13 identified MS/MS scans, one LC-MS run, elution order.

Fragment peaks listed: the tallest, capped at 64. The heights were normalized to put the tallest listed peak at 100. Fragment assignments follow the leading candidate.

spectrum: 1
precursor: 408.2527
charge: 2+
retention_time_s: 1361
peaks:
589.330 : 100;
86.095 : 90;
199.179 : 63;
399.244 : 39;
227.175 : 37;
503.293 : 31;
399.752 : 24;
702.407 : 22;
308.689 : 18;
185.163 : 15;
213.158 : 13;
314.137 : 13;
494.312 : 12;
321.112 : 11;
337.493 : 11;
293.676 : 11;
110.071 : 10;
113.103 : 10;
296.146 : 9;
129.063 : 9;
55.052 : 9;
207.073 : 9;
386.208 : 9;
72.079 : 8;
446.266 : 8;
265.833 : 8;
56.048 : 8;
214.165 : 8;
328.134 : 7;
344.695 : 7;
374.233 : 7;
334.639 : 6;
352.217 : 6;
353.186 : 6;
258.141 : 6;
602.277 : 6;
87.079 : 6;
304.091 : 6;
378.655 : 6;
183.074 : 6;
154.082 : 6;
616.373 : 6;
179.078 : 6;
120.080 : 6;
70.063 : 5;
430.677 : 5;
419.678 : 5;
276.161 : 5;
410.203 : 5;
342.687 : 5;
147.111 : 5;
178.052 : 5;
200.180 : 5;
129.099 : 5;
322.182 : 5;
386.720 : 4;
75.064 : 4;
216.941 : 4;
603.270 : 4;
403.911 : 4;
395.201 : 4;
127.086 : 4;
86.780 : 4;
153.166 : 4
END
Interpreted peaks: 147.111 -> y1 +K; 374.233 -> y4 +AGV; 589.330 -> y6 +TN; 702.407 -> y7 +L; 227.175 -> b2 +LL; 199.179 -> a2; 399.244 -> precursor-H2O++; 72.079 -> imm V; 86.095 -> imm L/I; 200.180 -> a2 M+1
Call: LLTNAGVK
Conf.: good
Error: -0.5 ppm
Order not fixed by the main ion series: T3-N4, A5-V7

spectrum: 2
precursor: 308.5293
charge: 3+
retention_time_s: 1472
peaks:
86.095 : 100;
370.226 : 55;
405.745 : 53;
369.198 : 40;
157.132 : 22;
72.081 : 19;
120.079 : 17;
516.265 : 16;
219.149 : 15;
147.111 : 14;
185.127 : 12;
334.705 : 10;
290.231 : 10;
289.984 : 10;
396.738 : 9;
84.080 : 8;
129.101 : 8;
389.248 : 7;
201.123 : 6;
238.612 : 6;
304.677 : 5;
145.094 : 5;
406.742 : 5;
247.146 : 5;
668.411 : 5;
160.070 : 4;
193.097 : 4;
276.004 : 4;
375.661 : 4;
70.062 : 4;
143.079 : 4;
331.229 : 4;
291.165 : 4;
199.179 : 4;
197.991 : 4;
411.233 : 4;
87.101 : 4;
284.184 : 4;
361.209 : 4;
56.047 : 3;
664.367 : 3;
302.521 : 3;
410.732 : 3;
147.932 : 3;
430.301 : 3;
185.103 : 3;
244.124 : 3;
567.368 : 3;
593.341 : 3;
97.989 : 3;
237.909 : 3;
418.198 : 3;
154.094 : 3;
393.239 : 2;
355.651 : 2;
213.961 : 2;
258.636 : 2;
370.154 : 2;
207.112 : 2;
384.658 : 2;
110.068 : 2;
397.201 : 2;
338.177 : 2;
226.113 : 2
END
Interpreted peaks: 147.111 -> y1 +K; 331.229 -> y3 +AL; 430.301 -> y4 +V; 567.368 -> y5 +H; 284.184 -> y5++; 668.411 -> y6 +T; 334.705 -> y6++; 370.226 -> y7++ +A; 405.745 -> y8++ +A; 185.127 -> b2 +LA; 593.341 -> b6; 664.367 -> b7 +A; 129.101 -> y1-H2O; 396.738 -> y8-H2O++; 157.132 -> a2; 302.521 -> precursor-H2O+++; 72.081 -> imm V; 84.080 -> imm K-NH3; 86.095 -> imm L/I
Call: LAATHVALK
Conf.: firm
Error: +6.6 ppm
Order not fixed by the main ion series: none

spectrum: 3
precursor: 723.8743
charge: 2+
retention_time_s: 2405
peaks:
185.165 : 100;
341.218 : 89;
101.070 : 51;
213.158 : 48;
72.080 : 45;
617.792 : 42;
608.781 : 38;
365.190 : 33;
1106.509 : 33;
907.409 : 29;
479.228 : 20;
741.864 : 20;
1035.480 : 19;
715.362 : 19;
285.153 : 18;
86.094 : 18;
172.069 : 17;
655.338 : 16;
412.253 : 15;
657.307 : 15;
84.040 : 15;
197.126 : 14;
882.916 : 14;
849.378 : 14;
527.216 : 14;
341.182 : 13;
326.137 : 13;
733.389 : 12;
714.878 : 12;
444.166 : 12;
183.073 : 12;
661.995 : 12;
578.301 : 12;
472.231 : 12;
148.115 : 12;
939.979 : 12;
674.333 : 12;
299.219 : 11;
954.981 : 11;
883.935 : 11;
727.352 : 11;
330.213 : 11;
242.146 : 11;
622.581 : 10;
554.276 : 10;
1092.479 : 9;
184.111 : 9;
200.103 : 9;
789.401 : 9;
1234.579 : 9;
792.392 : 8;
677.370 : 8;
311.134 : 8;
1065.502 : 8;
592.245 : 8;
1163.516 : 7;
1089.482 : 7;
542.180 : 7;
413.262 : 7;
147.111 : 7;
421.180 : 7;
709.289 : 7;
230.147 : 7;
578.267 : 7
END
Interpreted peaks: 147.111 -> y1 +K; 365.190 -> y3 +SM; 479.228 -> y4 +N; 578.301 -> y5 +V; 677.370 -> y6 +V; 792.392 -> y7 +D; 907.409 -> y8 +D; 1035.480 -> y9 +Q; 1106.509 -> y10 +A; 1234.579 -> y11 +Q; 617.792 -> y11++; 674.333 -> y12++ +L; 213.158 -> b2 +VL; 341.218 -> b3 +Q; 412.253 -> b4 +A; 655.338 -> b6 +QD; 1089.482 -> y10-NH3; 608.781 -> y11-H2O++; 1065.502 -> b10-NH3; 185.165 -> a2; 715.362 -> precursor-NH3++; 200.103 -> int(QA); 72.080 -> imm V; 86.094 -> imm L/I; 101.070 -> imm Q
Call: VLQAQDDVVNSMK
Conf.: good
Error: +10.8 ppm
Order not fixed by the main ion series: S11-M12

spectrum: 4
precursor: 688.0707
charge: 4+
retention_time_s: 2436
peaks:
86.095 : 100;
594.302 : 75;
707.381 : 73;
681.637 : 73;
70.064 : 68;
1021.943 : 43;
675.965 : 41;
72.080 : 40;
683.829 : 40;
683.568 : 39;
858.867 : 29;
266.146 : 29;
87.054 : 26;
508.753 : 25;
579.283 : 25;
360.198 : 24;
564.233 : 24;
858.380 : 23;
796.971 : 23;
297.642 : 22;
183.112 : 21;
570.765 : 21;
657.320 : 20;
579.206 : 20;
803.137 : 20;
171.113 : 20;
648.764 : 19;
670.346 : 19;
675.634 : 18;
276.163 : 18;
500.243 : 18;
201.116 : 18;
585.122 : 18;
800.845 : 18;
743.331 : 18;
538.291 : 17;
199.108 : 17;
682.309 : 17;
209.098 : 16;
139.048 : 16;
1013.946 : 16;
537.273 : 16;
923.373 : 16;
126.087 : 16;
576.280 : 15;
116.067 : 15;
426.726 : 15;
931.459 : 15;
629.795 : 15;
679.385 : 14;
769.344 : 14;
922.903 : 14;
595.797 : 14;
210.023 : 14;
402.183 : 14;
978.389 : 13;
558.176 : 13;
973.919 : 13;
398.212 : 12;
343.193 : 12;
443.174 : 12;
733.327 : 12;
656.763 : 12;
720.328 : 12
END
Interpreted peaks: 360.198 -> y4; 398.212 -> y8++; 426.726 -> y9++ +G; 800.845 -> y16++; 858.380 -> y17++ +D; 922.903 -> y18++ +E; 1021.943 -> y20++ +PT; 681.637 -> y20+++; 537.273 -> b6; 594.302 -> b7 +G; 707.381 -> b8 +L; 576.280 -> b7-H2O; 508.753 -> b11-H2O++; 679.385 -> a8; 683.568 -> precursor-H2O++++; 171.113 -> int(AV); 199.108 -> int(PT); 443.174 -> int(PTED); 70.064 -> imm P; 72.080 -> imm V; 86.095 -> imm L/I; 87.054 -> imm N
Call: AHGTAVGLPTEDDM[+15.9949]GNSEVGHNALGAGR
Conf.: good
Error: +0.6 ppm
Order not fixed by the main ion series: A1-V6, P9-T10, D13-V19, H21-L24, G25-R28

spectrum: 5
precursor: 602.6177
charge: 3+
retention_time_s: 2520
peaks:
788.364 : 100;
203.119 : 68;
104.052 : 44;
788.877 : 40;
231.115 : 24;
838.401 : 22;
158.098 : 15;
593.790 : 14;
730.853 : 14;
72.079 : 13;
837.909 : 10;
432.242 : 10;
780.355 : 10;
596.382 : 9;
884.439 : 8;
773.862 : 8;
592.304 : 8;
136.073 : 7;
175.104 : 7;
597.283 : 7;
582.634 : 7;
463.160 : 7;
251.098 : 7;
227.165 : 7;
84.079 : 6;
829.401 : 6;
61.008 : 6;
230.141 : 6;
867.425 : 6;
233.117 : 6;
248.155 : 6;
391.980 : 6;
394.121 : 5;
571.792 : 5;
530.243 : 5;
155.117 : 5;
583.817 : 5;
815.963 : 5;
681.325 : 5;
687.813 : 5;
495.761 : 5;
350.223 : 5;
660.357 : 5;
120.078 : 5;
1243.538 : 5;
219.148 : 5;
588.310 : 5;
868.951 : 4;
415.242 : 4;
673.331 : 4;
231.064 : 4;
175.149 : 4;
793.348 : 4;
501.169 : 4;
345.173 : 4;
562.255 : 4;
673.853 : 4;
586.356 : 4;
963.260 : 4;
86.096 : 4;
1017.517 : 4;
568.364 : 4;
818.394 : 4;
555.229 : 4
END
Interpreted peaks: 432.242 -> y4; 884.439 -> y8; 673.331 -> y12++; 730.853 -> y13++ +D; 788.364 -> y14++ +D; 837.909 -> y15++ +V; 231.115 -> b2 +MV; 687.813 -> b12++; 530.243 -> y5-NH3; 867.425 -> y8-NH3; 829.401 -> y15-NH3++; 203.119 -> a2; 394.121 -> int(DDY); 72.079 -> imm V; 86.096 -> imm L/I; 104.052 -> imm M
Call: MVDDYAQVHLSDSPTK
Conf.: good
Error: +0.6 ppm
Order not fixed by the main ion series: Y5-V8, H9-D12, S13-K16

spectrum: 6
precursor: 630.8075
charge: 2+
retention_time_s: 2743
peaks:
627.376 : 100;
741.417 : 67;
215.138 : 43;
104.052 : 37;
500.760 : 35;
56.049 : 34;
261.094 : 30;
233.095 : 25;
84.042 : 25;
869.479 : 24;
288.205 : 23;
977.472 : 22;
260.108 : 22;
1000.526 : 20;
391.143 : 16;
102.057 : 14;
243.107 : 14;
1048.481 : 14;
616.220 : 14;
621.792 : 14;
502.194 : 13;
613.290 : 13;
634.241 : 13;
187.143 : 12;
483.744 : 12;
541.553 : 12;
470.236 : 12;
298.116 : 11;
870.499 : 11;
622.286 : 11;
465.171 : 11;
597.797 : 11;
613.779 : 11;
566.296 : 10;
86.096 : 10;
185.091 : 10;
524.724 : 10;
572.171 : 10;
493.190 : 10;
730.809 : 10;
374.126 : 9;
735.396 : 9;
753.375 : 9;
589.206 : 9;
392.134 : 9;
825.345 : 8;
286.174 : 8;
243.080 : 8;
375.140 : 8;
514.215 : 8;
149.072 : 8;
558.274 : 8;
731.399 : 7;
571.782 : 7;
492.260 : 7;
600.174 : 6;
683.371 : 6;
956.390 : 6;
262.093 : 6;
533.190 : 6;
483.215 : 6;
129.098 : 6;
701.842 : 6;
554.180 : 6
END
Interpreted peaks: 288.205 -> y2 +LR; 627.376 -> y5 +PEL; 741.417 -> y6 +N; 869.479 -> y7 +Q; 1000.526 -> y8 +M; 500.760 -> y8++; 566.296 -> y9++ +M; 261.094 -> b2 +EM; 392.134 -> b3 +M; 634.241 -> b5 +QN; 492.260 -> y8-NH3++; 243.080 -> b2-H2O; 374.126 -> b3-H2O; 616.220 -> b5-H2O; 956.390 -> b8-NH3; 233.095 -> a2; 621.792 -> precursor-H2O++; 622.286 -> precursor-NH3++; 260.108 -> int(MQ); 86.096 -> imm L/I; 104.052 -> imm M
Call: EMMQNPELLR
Conf.: firm
Error: +0.2 ppm
Order not fixed by the main ion series: P6-L8, L9-R10

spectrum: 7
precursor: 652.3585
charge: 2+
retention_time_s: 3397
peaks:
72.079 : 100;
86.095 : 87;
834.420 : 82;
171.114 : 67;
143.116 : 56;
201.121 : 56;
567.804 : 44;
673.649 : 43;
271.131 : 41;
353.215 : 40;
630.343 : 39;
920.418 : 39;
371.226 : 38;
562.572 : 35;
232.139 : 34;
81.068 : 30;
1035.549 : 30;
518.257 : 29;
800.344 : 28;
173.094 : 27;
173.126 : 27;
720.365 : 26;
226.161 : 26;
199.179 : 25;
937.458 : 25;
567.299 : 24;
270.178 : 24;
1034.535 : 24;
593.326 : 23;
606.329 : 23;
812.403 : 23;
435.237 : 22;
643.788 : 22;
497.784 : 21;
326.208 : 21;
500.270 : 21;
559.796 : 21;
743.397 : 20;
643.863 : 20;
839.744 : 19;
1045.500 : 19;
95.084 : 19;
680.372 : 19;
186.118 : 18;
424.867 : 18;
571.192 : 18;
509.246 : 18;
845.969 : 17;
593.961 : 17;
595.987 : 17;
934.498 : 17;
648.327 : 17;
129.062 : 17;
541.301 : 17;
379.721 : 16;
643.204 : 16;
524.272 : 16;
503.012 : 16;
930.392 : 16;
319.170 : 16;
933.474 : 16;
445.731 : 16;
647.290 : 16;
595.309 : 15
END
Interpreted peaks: 232.139 -> y2 +GR; 606.329 -> y5 +FNI; 720.365 -> y6 +N; 834.420 -> y7 +N; 933.474 -> y8 +V; 1034.535 -> y9 +T; 567.299 -> y10++ +V; 171.114 -> b2 +GI; 270.178 -> b3 +V; 371.226 -> b4 +T; 509.246 -> y9-NH3++; 353.215 -> b4-H2O; 680.372 -> b7-H2O; 143.116 -> a2; 72.079 -> imm V; 86.095 -> imm L/I
Call: GIVTVNNFNIGR
Conf.: firm
Error: -1.5 ppm
Order not fixed by the main ion series: G1-I2, F8-I10, G11-R12

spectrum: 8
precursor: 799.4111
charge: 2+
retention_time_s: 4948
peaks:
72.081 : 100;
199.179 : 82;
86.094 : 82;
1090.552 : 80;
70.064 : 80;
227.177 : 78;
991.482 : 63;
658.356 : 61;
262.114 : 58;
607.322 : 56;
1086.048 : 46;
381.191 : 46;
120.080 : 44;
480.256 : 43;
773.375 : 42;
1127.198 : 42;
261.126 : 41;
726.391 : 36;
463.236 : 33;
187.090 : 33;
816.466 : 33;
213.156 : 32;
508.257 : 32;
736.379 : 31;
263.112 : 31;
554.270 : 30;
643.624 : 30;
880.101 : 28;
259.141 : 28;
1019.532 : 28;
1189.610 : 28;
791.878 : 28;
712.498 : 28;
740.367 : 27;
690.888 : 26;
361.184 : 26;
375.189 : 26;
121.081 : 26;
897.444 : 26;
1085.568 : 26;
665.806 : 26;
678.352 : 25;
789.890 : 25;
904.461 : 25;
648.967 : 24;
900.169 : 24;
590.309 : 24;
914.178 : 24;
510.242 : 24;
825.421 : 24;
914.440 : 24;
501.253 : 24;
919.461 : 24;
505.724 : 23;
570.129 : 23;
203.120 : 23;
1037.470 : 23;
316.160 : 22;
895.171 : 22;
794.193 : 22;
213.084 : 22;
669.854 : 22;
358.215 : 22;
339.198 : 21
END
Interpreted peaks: 658.356 -> y6; 773.375 -> y7 +D; 991.482 -> y9 +FA; 1090.552 -> y10 +V; 1189.610 -> y11 +V; 262.114 -> b3 +GFG; 508.257 -> b5 +FV; 607.322 -> b6 +V; 825.421 -> b8 +FA; 736.379 -> b7-H2O; 480.256 -> a5; 70.064 -> imm P; 72.081 -> imm V; 120.080 -> imm F
Call: GFGFVVFADPSVAER
Conf.: good
Error: +8.8 ppm
Order not fixed by the main ion series: G1-G3, F7-A8, P10-R15

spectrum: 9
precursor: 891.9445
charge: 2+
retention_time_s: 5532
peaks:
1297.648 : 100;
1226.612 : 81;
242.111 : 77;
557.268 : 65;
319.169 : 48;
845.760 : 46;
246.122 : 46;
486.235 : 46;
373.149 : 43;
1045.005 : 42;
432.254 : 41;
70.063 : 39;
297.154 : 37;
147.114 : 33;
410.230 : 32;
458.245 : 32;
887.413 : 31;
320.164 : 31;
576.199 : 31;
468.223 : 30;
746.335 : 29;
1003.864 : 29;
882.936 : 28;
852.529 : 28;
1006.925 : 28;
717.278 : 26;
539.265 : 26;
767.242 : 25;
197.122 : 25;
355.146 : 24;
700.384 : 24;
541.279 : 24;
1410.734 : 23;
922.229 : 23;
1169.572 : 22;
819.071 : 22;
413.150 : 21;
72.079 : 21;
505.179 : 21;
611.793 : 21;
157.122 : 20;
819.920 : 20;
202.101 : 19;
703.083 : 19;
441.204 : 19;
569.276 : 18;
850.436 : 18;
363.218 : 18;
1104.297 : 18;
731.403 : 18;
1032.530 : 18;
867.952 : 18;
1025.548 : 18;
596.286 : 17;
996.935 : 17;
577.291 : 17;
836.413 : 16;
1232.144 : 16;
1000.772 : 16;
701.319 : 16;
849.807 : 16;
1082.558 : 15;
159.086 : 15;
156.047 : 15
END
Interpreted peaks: 319.169 -> y3 +SGR; 432.254 -> y4 +I; 731.403 -> y7 +EAV; 1025.548 -> y9 +FF; 1082.558 -> y10 +G; 1226.612 -> y12 +GS; 1297.648 -> y13 +A; 1410.734 -> y14 +L; 819.920 -> y16++ +PM; 242.111 -> b3 +SGP; 373.149 -> b4 +M; 486.235 -> b5 +L; 557.268 -> b6 +A; 701.319 -> b8 +GS; 355.146 -> b4-H2O; 468.223 -> b5-H2O; 539.265 -> b6-H2O; 596.286 -> b7-H2O; 887.413 -> b10-H2O; 458.245 -> a5; 882.936 -> precursor-H2O++; 70.063 -> imm P; 72.079 -> imm V
Call: SGPMLAGSGFFEAVISGR
Conf.: firm
Error: -1.5 ppm
Order not fixed by the main ion series: S1-G2, G7-S8, E12-V14, S16-R18

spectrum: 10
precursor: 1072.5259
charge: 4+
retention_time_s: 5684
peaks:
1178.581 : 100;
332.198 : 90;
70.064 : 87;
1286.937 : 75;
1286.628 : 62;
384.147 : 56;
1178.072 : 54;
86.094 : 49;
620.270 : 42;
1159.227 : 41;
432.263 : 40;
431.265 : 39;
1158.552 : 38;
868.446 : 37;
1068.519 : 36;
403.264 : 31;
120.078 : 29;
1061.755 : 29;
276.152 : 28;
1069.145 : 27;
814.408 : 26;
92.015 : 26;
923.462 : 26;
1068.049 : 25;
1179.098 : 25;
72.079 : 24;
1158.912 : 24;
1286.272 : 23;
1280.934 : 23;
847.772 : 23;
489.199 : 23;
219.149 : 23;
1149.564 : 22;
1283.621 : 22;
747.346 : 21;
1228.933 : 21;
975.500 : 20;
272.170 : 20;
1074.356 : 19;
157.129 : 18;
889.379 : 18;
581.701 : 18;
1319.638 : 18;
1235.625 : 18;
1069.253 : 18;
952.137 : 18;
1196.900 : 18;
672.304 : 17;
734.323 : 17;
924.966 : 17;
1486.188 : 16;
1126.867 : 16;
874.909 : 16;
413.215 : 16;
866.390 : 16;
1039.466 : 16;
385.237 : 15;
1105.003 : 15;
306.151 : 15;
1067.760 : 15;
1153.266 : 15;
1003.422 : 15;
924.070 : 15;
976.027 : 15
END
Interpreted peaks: 276.152 -> y2 +EK; 868.446 -> y15++; 924.966 -> y16++ +I; 975.500 -> y17++ +T; 1068.049 -> y19++ +NA; 1149.564 -> y20++ +Y; 1178.072 -> y21++ +G; 952.137 -> y26+++; 1158.552 -> y31+++; 1286.272 -> y35+++; 332.198 -> b3 +ALF; 431.265 -> b4 +V; 814.408 -> b8; 384.147 -> int(PDGN); 620.270 -> int(PPYFD); 70.064 -> imm P; 72.079 -> imm V; 86.094 -> imm L/I; 120.078 -> imm F; 1178.581 -> y21++ M+1
Call: ALFVPDGNPPYFDSPMAIGYNATISAPHMHATC[+57.0215]LQLLEK
Conf.: good
Error: +2.5 ppm
Order not fixed by the main ion series: A1-F3, P5-N8, P9-D13, S14-I18, N21-A22, S25-L37, E38-K39

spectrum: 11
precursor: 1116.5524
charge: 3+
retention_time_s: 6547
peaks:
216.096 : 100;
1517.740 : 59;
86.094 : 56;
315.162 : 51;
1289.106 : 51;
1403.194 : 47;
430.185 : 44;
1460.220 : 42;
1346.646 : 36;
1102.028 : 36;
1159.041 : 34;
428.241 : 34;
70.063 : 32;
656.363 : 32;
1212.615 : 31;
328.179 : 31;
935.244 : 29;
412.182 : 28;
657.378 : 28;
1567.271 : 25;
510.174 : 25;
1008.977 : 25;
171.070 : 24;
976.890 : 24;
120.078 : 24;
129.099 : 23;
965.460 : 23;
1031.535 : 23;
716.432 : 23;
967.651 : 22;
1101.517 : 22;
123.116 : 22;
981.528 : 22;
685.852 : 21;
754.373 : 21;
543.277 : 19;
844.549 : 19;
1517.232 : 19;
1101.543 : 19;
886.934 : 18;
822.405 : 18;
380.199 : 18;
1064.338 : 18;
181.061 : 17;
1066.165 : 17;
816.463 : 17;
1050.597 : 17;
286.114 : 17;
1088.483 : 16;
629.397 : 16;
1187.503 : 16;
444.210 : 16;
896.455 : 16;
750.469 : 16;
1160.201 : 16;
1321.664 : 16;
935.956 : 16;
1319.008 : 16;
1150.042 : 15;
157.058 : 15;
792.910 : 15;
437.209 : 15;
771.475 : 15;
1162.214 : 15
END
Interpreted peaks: 629.397 -> y6; 716.432 -> y7 +S; 685.852 -> y13++; 822.405 -> y15++ +C[+57.0215]L; 886.934 -> y16++ +E; 1101.543 -> y20++; 1159.041 -> y21++ +D; 1289.106 -> y23++ +FI; 1346.646 -> y24++ +D; 1403.194 -> y25++ +L; 1517.232 -> y27++ +DL; 216.096 -> b2 +SQ; 315.162 -> b3 +V; 430.185 -> b4 +D; 543.277 -> b5 +L; 656.363 -> b6 +L; 1031.535 -> b9 +DFI; 1150.042 -> y21-H2O++; 412.182 -> b4-H2O; 754.373 -> b7-NH3; 86.094 -> imm L/I; 120.078 -> imm F; 1517.740 -> y27++ M+1
Call: SQVDLLDFIDWSGVEC[+57.0215]LNQSTSHSLANALK
Conf.: good
Error: +6.4 ppm
Order not fixed by the main ion series: S1-Q2, F8-I9, W11-V14, C16-L17, N18-H23, L25-K30

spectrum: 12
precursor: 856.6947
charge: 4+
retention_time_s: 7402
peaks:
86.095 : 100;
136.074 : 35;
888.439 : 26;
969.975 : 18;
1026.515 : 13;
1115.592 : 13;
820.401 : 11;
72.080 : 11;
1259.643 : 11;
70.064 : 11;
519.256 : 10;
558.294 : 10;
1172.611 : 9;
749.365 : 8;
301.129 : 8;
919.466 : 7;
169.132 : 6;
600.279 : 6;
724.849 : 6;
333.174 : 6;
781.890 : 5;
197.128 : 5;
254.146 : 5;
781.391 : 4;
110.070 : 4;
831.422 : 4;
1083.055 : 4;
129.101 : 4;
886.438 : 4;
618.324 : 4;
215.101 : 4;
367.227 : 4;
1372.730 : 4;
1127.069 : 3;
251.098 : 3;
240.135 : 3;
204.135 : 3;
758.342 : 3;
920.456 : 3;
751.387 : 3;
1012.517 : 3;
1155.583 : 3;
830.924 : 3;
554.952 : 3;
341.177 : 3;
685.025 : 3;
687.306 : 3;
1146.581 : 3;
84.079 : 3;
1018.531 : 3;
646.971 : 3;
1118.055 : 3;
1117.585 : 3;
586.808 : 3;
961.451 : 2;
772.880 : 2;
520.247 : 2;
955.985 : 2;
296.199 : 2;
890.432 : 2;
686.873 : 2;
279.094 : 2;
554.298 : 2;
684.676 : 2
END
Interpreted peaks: 204.135 -> y2 +GK; 333.174 -> y3 +E; 519.256 -> y4 +W; 618.324 -> y5 +V; 749.365 -> y6 +M; 820.401 -> y7 +A; 919.466 -> y8 +V; 1018.531 -> y9 +V; 1115.592 -> y10 +P; 558.294 -> y10++; 1172.611 -> y11 +G; 586.808 -> y11++; 1259.643 -> y12 +S; 1372.730 -> y13 +I; 686.873 -> y13++; 301.129 -> b2 +HY; 600.279 -> b5 +ADL; 687.306 -> b6 +S; 758.342 -> b7 +A; 886.438 -> b8 +K; 724.849 -> b13++; 781.391 -> b14++ +L; 830.924 -> b15++ +V; 888.439 -> b16++ +D; 969.975 -> b17++ +Y; 1026.515 -> b18++ +I; 684.676 -> b18+++; 1083.055 -> b19++ +I; 751.387 -> b20+++ +S; 129.101 -> y1-H2O; 1155.583 -> y11-NH3; 772.880 -> b14-NH3++; 961.451 -> b17-NH3++; 1118.055 -> b20-NH3++; 1146.581 -> b21-NH3++; 169.132 -> int(PV-CO); 197.128 -> int(PV); 215.101 -> int(VD); 296.199 -> int(PVV); 70.064 -> imm P; 72.080 -> imm V; 84.079 -> imm K-NH3; 86.095 -> imm L/I; 110.070 -> imm H; 136.074 -> imm Y; 781.890 -> b14++ M+1; 831.422 -> b15++ M+1
Call: HYADLSAKPFFNGLVDYIISGPVVAMVWEGK
Conf.: firm
Error: +3.6 ppm
Order not fixed by the main ion series: H1-Y2, A3-L5, P9-G13, G30-K31

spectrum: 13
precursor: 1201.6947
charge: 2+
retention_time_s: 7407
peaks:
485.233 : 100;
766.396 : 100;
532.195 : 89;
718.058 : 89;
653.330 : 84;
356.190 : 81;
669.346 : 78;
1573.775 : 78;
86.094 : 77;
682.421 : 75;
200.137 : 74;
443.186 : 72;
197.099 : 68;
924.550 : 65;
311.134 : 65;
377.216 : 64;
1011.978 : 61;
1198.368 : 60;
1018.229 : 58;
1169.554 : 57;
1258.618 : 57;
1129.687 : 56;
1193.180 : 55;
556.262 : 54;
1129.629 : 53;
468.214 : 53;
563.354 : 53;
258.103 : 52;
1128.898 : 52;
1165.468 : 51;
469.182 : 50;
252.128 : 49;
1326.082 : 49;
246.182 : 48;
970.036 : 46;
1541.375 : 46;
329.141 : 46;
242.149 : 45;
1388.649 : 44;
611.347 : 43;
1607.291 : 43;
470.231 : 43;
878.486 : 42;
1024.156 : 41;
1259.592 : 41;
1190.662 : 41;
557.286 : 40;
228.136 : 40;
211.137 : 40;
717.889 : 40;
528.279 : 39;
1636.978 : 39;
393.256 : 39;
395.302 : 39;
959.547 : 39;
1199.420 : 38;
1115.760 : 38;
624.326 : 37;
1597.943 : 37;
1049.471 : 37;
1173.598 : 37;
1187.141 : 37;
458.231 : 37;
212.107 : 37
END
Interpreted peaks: 246.182 -> y2 +VK; 393.256 -> y3 +F; 563.354 -> y5 +AV; 1636.978 -> y15; 228.136 -> b2 +NI; 356.190 -> b3 +Q; 485.233 -> b4 +E; 556.262 -> b5 +A; 653.330 -> b6 +P; 766.396 -> b7 +L; 468.214 -> b4-NH3; 1597.943 -> b15-H2O; 200.137 -> a2; 528.279 -> a5; 1193.180 -> precursor-NH3++; 86.094 -> imm L/I
Call: NIQEAPLPLNVILSISHAVFVK
Conf.: good
Error: +0.6 ppm
Order not fixed by the main ion series: N1-I2, P8-H17, A18-V19, V21-K22

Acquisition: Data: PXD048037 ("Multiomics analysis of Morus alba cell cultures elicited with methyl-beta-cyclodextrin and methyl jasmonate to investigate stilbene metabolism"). organism=Morus alba. Morus alba cell suspension cultures were elicited with methyl-beta-cyclodextrin plus methyl jasmonate to study stilbene biosynthesis. Elicited and control cultures were sampled over a time course, and label-free proteomics was run at 24, 48 and 72 hours alongside RNA-seq used to reannotate the genome. Sample details: material: suspension culture cells; extract: total protein, phenol extraction, tryptic digest. Digestion protease: trypsin. Note that the data were acquired on 6550 iFunnel Q-TOF LC/MS with CID fragmentation.